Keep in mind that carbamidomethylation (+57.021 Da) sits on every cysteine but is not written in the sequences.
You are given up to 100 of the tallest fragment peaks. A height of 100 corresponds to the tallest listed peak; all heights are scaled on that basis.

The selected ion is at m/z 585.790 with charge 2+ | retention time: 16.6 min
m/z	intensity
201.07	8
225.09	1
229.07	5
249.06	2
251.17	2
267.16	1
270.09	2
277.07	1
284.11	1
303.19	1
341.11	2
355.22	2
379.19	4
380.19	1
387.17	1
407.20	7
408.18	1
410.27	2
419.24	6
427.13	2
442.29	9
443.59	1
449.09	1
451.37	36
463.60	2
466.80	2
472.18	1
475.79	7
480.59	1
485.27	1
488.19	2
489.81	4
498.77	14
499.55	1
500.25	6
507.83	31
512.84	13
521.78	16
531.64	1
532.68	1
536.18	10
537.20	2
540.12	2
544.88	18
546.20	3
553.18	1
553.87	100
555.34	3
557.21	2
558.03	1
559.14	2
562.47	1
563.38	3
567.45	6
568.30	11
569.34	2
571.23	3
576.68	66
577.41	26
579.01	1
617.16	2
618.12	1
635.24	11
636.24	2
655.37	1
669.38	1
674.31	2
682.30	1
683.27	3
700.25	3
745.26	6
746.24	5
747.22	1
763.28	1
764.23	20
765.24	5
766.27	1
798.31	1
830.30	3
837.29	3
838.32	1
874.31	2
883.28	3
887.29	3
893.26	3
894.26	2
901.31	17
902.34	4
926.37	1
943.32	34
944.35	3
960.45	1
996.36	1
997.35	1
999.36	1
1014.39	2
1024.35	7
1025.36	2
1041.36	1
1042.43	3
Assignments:
| m/z | ion |
|---|---|
| 341.11 | y3 +GHK |
| 488.19 | y4 +M(ox) |
| 635.24 | y5 +F |
| 764.23 | y6 +E |
| 901.31 | y7 +H |
| 451.37 | y7^2 |
| 507.83 | y8^2 +I |
| 407.20 | b4 |
| 536.18 | b5 +E |
| 683.27 | b6 +F |
| 830.30 | b7 +M(ox) |
| 887.29 | b8 +G |
| 1024.35 | b9 +H |
| 512.84 | b9^2 |
| 617.16 | y5-H2O |
| 883.28 | y7-H2O |
| 442.29 | y7-H2O^2 |
| 498.77 | y8-H2O^2 |
| 379.19 | a4 |
| 576.68 | prec-H2O^2 |
| 408.18 | b4 M+1 |
| 537.20 | b5 M+1 |
| 636.24 | y5 M+1 |
| 765.24 | y6 M+1 |
| 902.34 | y7 M+1 |
| 1025.36 | b9 M+1 |
Call: GVIHEFM(ox)GHK
Probability correct: 0.99
PTMs: oxidation on M7; Molecular formula: C52H79N15O14S; Monoisotopic mass: 1169.5652 Da; Share of listed intensity explained: 45%; Backbone bonds with an ion: 8 of 9; Measured neutral mass: 1169.565 Da; Residues whose order the peaks leave open: G1-V2

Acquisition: Experimental condition: run type: standard; material: synthetic tryptic peptide pool. Mass spectrometer Orbitrap Fusion ETD, fragmentation CID. Low-resolution MS/MS; allow 0.5 m/z on fragment masses. The sample consists of synthetic peptides.